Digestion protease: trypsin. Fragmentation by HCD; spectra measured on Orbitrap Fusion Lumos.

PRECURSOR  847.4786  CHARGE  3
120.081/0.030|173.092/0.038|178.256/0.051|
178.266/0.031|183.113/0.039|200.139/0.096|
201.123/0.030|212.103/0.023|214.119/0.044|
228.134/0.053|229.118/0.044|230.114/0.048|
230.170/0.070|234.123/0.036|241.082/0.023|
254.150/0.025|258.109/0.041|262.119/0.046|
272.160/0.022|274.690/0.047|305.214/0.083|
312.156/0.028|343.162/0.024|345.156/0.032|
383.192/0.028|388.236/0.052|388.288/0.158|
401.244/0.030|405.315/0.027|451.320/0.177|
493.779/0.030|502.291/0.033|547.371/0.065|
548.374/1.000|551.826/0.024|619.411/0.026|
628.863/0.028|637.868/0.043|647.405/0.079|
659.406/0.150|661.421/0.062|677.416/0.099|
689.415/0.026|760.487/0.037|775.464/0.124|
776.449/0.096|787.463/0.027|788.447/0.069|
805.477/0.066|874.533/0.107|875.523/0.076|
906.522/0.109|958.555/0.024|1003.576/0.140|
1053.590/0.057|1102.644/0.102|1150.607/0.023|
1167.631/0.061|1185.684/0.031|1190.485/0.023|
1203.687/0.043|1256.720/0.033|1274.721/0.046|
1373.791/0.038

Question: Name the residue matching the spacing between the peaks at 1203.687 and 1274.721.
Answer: The interval measures 71.034 and matches alanine (A), residue mass 71.037.

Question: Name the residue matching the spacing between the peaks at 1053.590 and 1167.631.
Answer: A residue mass of 114.043, that of asparagine (N), matches the observed gap of 114.041.

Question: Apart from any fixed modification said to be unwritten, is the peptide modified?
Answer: The answer is yes: a TMTpro tag on K4 and a TMTpro tag on K17.

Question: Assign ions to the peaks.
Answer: 451.320 (y1 +K(+304.21)) | 548.374 (y2 +P) | 274.690 (y2^2) | 677.416 (y3 +E) | 805.477 (y4 +Q) | 906.522 (y5 +T) | 1053.590 (y6 +F) | 1167.631 (y7 +N) | 228.134 (b2 +NI) | 343.162 (b3 +D) | 775.464 (b4 +K(+304.21)) | 388.236 (b4^2) | 874.533 (b5 +V) | 1003.576 (b6 +E) | 502.291 (b6^2) | 1102.644 (b7 +V) | 551.826 (b7^2) | 1203.687 (b8 +T) | 1274.721 (b9 +A) | 637.868 (b9^2) | 1373.791 (b10 +V) | 659.406 (y3-H2O) | 787.463 (y4-H2O) | 788.447 (y4-NH3) | 1150.607 (y7-NH3) | 493.779 (b6-NH3^2) | 1185.684 (b8-H2O) | 1256.720 (b9-H2O) | 628.863 (b9-H2O^2) | 200.139 (a2) | 173.092 (int TA) | 183.113 (int VT-H2O) | 201.123 (int VT) | 212.103 (int TQ-H2O) | 214.119 (int VN) | 229.118 (int ID) | 230.114 (int TQ) | 234.123 (int NF-CO) | 254.150 (int VTA-H2O) | 258.109 (int QE) | 262.119 (int NF) | 272.160 (int VTA) | 647.405 (int DK(+304.21)V) | 661.421 (int IDK(+304.21)) | 760.487 (int IDK(+304.21)V) | 776.449 (int DK(+304.21)VE) | 120.081 (immonium F) | 305.214 (tag ion)

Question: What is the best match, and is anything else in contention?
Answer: NIDK(+304.21)VEVTAVNFTQEPK(+304.21) - very high, 99%

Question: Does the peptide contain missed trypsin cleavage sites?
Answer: 1 missed, following K4.